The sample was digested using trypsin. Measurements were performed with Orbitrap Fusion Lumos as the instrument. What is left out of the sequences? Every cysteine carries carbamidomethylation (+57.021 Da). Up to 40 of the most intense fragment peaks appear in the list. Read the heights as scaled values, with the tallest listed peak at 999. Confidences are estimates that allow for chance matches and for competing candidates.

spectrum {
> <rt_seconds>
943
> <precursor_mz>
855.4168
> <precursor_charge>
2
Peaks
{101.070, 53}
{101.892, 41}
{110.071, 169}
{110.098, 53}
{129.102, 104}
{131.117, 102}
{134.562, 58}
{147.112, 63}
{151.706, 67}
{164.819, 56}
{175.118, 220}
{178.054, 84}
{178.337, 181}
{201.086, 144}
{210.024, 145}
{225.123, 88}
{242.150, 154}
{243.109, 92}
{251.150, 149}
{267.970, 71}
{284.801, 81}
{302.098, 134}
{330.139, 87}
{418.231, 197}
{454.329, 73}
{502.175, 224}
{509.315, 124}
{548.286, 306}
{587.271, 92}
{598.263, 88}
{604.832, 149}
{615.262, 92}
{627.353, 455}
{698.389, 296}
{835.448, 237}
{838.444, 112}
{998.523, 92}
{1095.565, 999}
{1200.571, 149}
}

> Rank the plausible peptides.
AEEGDIPYHAPQQVR
Estimated probability: 99%

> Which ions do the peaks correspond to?
1095.565 y9, 627.353 y5, 548.286 y9++, 698.389 y6, 835.448 y7, 502.175 b5, 175.118 y1, 418.231 y7++, 110.071 imm. H, 604.832 y10++, 201.086 b2, 302.098 EGD internal, 998.523 y8, 615.262 b6, 101.070 imm. Q

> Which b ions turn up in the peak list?
b2, b5 and b6.

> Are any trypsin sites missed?
No.

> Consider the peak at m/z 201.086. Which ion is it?
You are looking at b2 at m/z 201.086, which corresponds to the first 2 residues (AE), charge 1+.